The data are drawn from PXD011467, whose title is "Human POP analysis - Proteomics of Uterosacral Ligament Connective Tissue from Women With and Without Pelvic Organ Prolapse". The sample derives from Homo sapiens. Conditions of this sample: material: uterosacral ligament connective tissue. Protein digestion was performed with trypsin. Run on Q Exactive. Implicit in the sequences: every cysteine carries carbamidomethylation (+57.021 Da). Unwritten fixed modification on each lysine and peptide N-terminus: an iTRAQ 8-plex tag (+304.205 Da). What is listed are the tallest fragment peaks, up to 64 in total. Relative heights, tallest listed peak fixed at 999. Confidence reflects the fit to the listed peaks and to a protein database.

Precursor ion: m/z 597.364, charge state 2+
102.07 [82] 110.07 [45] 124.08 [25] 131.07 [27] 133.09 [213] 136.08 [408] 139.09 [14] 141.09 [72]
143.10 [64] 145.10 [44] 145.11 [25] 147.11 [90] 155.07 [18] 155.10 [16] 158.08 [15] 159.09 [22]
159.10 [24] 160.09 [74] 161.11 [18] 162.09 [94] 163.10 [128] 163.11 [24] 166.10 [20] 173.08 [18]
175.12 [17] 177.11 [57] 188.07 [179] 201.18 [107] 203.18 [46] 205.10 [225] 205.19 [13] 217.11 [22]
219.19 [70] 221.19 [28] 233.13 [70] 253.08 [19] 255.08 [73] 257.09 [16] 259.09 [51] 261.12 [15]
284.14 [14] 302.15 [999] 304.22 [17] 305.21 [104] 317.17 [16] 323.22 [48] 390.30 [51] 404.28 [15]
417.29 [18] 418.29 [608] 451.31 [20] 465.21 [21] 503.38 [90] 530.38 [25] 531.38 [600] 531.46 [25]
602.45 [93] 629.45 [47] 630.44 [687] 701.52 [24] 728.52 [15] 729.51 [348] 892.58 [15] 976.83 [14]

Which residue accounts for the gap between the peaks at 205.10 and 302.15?
The gap equals 97.05 and corresponds to proline (P), which has a residue mass of 97.05.

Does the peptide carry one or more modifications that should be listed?
No.

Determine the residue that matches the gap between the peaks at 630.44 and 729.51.
The gap is 99.07, which matches valine (V), residue mass 99.07.

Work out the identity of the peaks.
136.08 immonium Y; 159.09 immonium W; 205.10 y1; 233.13 int YP-CO; 261.12 int YP; 284.14 y2-H2O; 302.15 y2; 390.30 a1; 418.29 b1; 465.21 y3; 503.38 a2; 531.38 b2; 602.45 a3; 630.44 b3; 701.52 a4; 729.51 b4; 892.58 b5

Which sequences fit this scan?
LLVVYPW
Match confidence: almost certain, 98%
Other possibilities: none close